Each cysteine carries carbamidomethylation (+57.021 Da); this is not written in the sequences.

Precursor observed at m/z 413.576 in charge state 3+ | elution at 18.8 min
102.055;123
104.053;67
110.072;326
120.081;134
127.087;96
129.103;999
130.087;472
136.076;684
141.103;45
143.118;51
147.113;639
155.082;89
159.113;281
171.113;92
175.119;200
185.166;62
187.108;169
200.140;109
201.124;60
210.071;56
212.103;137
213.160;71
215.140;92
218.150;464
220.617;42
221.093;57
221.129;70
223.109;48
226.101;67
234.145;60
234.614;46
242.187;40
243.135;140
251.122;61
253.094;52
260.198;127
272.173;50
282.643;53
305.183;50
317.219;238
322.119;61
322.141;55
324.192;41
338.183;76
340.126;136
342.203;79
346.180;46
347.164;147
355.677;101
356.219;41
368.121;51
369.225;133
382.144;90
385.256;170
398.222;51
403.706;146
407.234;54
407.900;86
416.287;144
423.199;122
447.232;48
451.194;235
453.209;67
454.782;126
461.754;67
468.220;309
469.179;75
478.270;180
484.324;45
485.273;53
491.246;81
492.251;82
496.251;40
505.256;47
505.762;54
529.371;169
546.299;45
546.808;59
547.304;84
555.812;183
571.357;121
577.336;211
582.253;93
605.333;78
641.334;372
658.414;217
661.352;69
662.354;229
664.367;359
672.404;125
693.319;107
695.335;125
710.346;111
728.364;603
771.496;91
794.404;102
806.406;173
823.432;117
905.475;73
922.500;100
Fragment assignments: y1 (147.113), y2 (218.150), y3 (317.219), y3++ (159.113), y4 (416.287), y5 (529.371), y6 (658.414), y7 (771.496), y8++ (454.782), y10++ (555.812), b4 (468.220), b4++ (234.614), b6 (710.346), b6++ (355.677), b7 (823.432), b8 (922.500), b8++ (461.754), b10++ (546.808), y1-H2O (129.103), y1-NH3 (130.087), y2-H2O (200.140), y2-NH3 (201.124), y10-NH3++ (547.304), b4-NH3 (451.194), b4-NH3++ (226.101), b5-NH3++ (282.643), b6-NH3 (693.319), b6-NH3++ (347.164), b7-NH3 (806.406), b7-NH3++ (403.706), b8-NH3 (905.475), prec-NH3+++ (407.900), internal-ELV-H2O (324.192), internal-SDH (340.126), internal-ELV (342.203), internal-LEL (356.219), internal-SDHL (453.209), immonium E (102.055), immonium H (110.072)
Proposed sequence: KSDHLELVVAK
Probability: 99%
Backbone bonds with an ion: 9 of 10; Stretches of unproven order: S2-D3

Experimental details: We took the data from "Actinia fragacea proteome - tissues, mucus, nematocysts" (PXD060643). Sample species: Actinia fragacea. Recorded for this sample: extract: SDT buffer protein extract, trypsin digest. The digest was prepared with trypsin. The measurements used Q Exactive HF as the mass spectrometer and HCD for fragmentation.